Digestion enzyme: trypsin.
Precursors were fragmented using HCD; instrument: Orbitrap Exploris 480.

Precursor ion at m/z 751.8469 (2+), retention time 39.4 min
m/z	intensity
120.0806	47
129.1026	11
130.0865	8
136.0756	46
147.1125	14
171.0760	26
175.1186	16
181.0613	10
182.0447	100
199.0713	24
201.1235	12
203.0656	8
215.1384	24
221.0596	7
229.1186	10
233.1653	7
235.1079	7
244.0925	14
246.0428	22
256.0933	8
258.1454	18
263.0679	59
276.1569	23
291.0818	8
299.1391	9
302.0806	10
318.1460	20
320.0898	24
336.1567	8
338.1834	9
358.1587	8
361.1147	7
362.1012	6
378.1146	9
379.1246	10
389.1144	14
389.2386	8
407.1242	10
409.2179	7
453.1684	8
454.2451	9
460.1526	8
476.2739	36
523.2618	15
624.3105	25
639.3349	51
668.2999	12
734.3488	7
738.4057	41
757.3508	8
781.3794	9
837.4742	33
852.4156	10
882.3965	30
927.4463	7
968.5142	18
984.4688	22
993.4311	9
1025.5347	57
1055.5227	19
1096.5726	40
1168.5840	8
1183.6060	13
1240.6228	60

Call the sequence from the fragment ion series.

Precursor record: m/z 751.8469 | charge 2+ | neutral mass 1501.679 Da.

Take water plus a proton (19.018) as the start and read the y series from the C-terminus:
y1 147.1125: +128.0947 = K
y2 276.1569: +129.0444 = E
y3 389.2386: +113.0817 = L/I
y4 476.2739: +87.0353 = S
y5 639.3349: +163.0610 = Y
y6 738.4057: +99.0708 = V
y7 837.4742: +99.0685 = V
y8 968.5142: +131.0400 = M
y9 1025.5347: +57.0205 = G
y10 1096.5726: +71.0379 = A
y11 1183.6060: +87.0334 = S
y12 1240.6228: +57.0168 = G
What is left from the last y ion to MH+: 262.06 = a gap, perhaps D + M(+15.99), or M + M

With a proton (1.007) as the starting point, the b ladder from the N-terminus reads:
b2 263.0679: +262.0606 = a gap, perhaps D + M(+15.99)
b3 320.0898: +57.0219 = G
b4 407.1242: +87.0344 = S

So far the sequence reads <262.0606>GSAGMVVYSLEK, with masses in place of the unread parts. Each L may be isoleucine.

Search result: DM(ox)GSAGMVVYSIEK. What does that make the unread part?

262.0606 Da is DM(ox), whose residues add up to 262.062.
Its calculated mass is 1501.679 Da, and the precursor gives 1501.679.

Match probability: 0.99
Annotation: 147.1125 = y1; 276.1569 = y2; 389.2386 = y3; 476.2739 = y4; 639.3349 = y5; 738.4057 = y6; 837.4742 = y7; 968.5142 = y8; 1025.5347 = y9; 1096.5726 = y10; 1183.6060 = y11; 1240.6228 = y12; 263.0679 = b2; 320.0898 = b3; 407.1242 = b4; 129.1026 = y1-H2O; 130.0865 = y1-NH3; 258.1454 = y2-H2O; 199.0713 = b2-CH4SO; 256.0933 = b3-CH4SO; 302.0806 = b3-H2O; 389.1144 = b4-H2O; 460.1526 = b5-H2O; 201.1235 = int. SI; 136.0756 = immonium Y